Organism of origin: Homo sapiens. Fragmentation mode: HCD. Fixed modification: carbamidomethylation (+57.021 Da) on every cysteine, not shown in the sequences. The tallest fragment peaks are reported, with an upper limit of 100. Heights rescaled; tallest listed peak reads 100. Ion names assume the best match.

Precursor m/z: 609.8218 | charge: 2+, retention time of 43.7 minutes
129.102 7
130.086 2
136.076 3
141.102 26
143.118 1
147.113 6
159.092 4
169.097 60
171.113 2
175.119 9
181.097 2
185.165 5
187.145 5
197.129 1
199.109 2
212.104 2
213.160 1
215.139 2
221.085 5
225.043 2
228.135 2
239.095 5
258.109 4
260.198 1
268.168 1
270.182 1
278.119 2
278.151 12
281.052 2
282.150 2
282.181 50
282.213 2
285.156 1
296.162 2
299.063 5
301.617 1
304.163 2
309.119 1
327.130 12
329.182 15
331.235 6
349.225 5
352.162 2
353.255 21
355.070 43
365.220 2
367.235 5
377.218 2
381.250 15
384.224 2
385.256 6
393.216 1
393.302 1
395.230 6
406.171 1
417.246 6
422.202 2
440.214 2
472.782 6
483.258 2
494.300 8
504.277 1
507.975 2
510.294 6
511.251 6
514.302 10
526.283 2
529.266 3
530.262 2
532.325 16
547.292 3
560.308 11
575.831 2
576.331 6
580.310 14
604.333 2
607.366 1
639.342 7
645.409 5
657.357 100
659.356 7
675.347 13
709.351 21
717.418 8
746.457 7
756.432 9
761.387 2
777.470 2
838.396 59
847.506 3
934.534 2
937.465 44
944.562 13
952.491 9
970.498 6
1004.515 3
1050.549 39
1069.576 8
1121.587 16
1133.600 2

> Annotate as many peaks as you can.
169.097	b_2
838.396	y_6
282.181	b_3
937.465	y_7
1050.549	y_8
141.102	a_2
353.255	a_4
709.351	y_5
1121.587	y_9
381.250	b_4
580.310	y_4
175.119	y_1
639.342	b_6
417.246	y_3
510.294	b_5
185.165	LV-CO internal
136.076	Imm-Y
304.163	y_2
213.160	LV internal

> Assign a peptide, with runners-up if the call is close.
1. PALVEEYLER (firm)

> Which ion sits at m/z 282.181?
m/z: 282.181 | Ion: b_3 | Description: the first 3 residues (PAL), charge 1+

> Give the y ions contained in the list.
y1, y2, y3, y4, y5, y6, y7, y8 and y9.

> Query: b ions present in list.
b2, b3, b4, b5 and b6.

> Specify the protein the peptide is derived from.
Activating signal cointegrator 1 complex subunit 2 (ASCC2, Q9H1I8), residues 49 to 58.